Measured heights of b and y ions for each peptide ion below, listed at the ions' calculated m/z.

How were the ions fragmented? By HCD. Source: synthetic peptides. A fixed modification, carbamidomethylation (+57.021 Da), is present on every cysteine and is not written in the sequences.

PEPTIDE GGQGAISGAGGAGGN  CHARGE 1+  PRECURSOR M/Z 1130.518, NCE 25
(243.11, 2) = b(3)
(247.10, 2) = y(3)
(300.13, 2) = b(4)
(318.14, 3) = y(4)
(371.17, 12) = b(5)
(375.16, 5) = y(5)
(432.18, 16) = y(6)
(484.25, 10) = b(6)
(503.22, 14) = y(7)
(560.24, 49) = y(8)
(571.28, 11) = b(7)
(628.30, 9) = b(8)
(647.27, 100) = y(9)
(699.34, 40) = b(9)
(756.36, 17) = b(10)
(760.36, 27) = y(10)
(813.38, 15) = b(11)
(831.40, 5) = y(11)
(884.42, 41) = b(12)
(888.42, 14) = y(12)
(941.44, 13) = b(13)
(998.47, 20) = b(14)
(1016.48, 7) = y(13)

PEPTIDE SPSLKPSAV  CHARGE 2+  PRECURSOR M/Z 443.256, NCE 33
(118.09, 31) = y(1)
(185.09, 68) = b(2)
(189.12, 13) = y(2)
(272.12, 11) = b(3)
(276.16, 4) = y(3)
(305.68, 1) = b(6)++
(373.21, 100) = y(4)
(384.72, 3) = b(8)++
(385.21, 6) = b(4)
(399.74, 67) = y(8)++
(501.30, 33) = y(5)
(513.30, 8) = b(5)
(610.36, 3) = b(6)
(614.39, 15) = y(6)
(697.39, 3) = b(7)
(701.42, 50) = y(7)
(768.43, 8) = b(8)
(798.47, 3) = y(8)

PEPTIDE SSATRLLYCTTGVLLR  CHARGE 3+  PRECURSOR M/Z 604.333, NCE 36
(175.07, 16) = b(2)
(175.12, 40) = y(1)
(252.13, 3) = b(5)++
(288.20, 10) = y(2)
(365.22, 3) = b(7)++
(401.29, 29) = y(3)
(500.36, 15) = y(4)
(503.26, 26) = b(5)
(557.38, 100) = y(5)
(598.33, 3) = y(10)++
(616.34, 37) = b(6)
(658.42, 79) = y(6)
(729.43, 70) = b(7)
(759.47, 64) = y(7)
(783.45, 14) = y(13)++
(818.96, 39) = y(14)++
(862.48, 9) = y(15)++
(892.49, 48) = b(8)
(919.50, 31) = y(8)
(1082.57, 17) = y(9)

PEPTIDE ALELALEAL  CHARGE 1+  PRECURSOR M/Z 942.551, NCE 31
(132.10, 3) = y(1)
(185.13, 41) = b(2)
(203.14, 7) = y(2)
(314.17, 100) = b(3)
(332.18, 4) = y(3)
(427.26, 62) = b(4)
(445.27, 3) = y(4)
(498.29, 99) = b(5)
(611.38, 26) = b(6)
(740.42, 14) = b(7)

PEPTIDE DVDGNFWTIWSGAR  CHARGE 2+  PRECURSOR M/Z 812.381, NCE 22
(175.12, 7) = y(1)
(215.10, 17) = b(2)
(246.16, 3) = y(2)
(303.18, 20) = y(3)
(330.13, 11) = b(3)
(387.15, 5) = b(4)
(390.21, 45) = y(4)
(501.19, 18) = b(5)
(576.29, 84) = y(5)
(647.82, 2) = y(11)++
(648.26, 40) = b(6)
(689.37, 34) = y(6)
(705.33, 15) = y(12)++
(790.42, 85) = y(7)
(834.34, 17) = b(7)
(935.39, 8) = b(8)
(976.50, 100) = y(8)
(1048.47, 11) = b(9)
(1123.57, 39) = y(9)
(1234.55, 6) = b(10)
(1237.61, 10) = y(10)
(1294.63, 13) = y(11)
(1321.58, 4) = b(11)
(1409.66, 18) = y(12)
(1449.64, 3) = b(13)

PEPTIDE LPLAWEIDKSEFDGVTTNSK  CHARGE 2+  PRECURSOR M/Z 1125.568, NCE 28
(211.14, 10) = b(2)
(234.14, 9) = y(2)
(348.19, 32) = y(3)
(395.27, 31) = b(4)
(449.24, 19) = y(4)
(550.28, 87) = y(5)
(581.34, 14) = b(5)
(706.37, 100) = y(7)
(710.39, 71) = b(6)
(821.40, 15) = y(8)
(823.47, 41) = b(7)
(928.44, 33) = y(16)++
(938.50, 54) = b(8)
(963.96, 53) = y(17)++
(968.47, 30) = y(9)
(1020.50, 19) = y(18)++
(1052.52, 11) = b(19)++
(1066.59, 36) = b(9)
(1069.03, 63) = y(19)++
(1097.51, 15) = y(10)
(1153.63, 16) = b(10)
(1184.54, 45) = y(11)
(1312.64, 59) = y(12)
(1427.66, 37) = y(13)
(1540.75, 14) = y(14)
(1544.76, 43) = b(13)

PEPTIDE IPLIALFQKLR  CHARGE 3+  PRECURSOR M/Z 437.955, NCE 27
(175.12, 4) = y(1)
(211.14, 35) = b(2)
(288.20, 6) = y(2)
(324.23, 10) = b(3)
(346.22, 6) = y(5)++
(402.76, 10) = y(6)++
(416.30, 12) = y(3)
(438.28, 33) = y(7)++
(494.82, 69) = y(8)++
(508.35, 10) = b(5)
(544.36, 16) = y(4)
(551.36, 57) = y(9)++
(599.89, 100) = y(10)++
(691.42, 20) = y(5)
(804.51, 14) = y(6)
(875.55, 27) = y(7)
(988.63, 14) = y(8)

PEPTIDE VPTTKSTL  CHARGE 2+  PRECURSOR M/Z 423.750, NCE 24
(132.10, 1) = y(1)
(197.13, 6) = b(2)
(374.22, 100) = y(7)++
(448.28, 1) = y(4)
(549.32, 3) = y(5)
(650.37, 17) = y(6)
(747.42, 15) = y(7)

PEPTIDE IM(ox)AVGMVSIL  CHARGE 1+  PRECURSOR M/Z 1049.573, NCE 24
(261.13, 2) = b(2)
(332.16, 7) = b(3)
(332.22, 1) = y(3)
(431.23, 21) = b(4)
(431.29, 2) = y(4)
(488.25, 13) = b(5)
(562.33, 2) = y(5)
(619.29, 42) = b(6)
(718.36, 100) = b(7)
(789.45, 12) = y(8)
(805.39, 37) = b(8)
(918.48, 64) = b(9)
(936.49, 2) = y(9)

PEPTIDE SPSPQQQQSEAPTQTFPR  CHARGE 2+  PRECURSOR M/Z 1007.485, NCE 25
(185.09, 3) = b(2)
(272.12, 2) = b(3)
(272.17, 12) = y(2)
(419.24, 8) = y(3)
(497.24, 3) = b(5)
(520.29, 5) = y(4)
(625.29, 6) = b(6)
(648.35, 3) = y(5)
(753.35, 8) = b(7)
(759.37, 1) = y(13)++
(846.45, 42) = y(7)
(871.93, 100) = y(15)++
(881.41, 8) = b(8)
(915.44, 37) = y(16)++
(917.48, 20) = y(8)
(963.97, 9) = y(17)++
(968.44, 3) = b(9)
(1046.53, 9) = y(9)
(1097.49, 9) = b(10)
(1133.56, 20) = y(10)
(1168.52, 18) = b(11)
(1261.62, 16) = y(11)
(1389.68, 13) = y(12)
(1517.73, 8) = y(13)
(1595.73, 3) = b(15)
(1645.79, 2) = y(14)
(1742.85, 6) = y(15)
(1829.88, 2) = y(16)

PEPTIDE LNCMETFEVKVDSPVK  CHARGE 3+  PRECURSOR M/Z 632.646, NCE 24
(147.11, 9) = y(1)
(228.13, 26) = b(2)
(343.23, 2) = y(3)
(386.73, 3) = y(7)++
(388.16, 11) = b(3)
(430.27, 7) = y(4)
(436.27, 5) = y(8)++
(500.79, 3) = y(9)++
(545.29, 4) = y(5)
(574.32, 6) = y(10)++
(624.85, 18) = y(11)++
(644.36, 5) = y(6)
(689.37, 36) = y(12)++
(754.89, 44) = y(13)++
(772.46, 8) = y(7)
(834.90, 100) = y(14)++
(871.52, 2) = y(8)
(891.92, 43) = y(15)++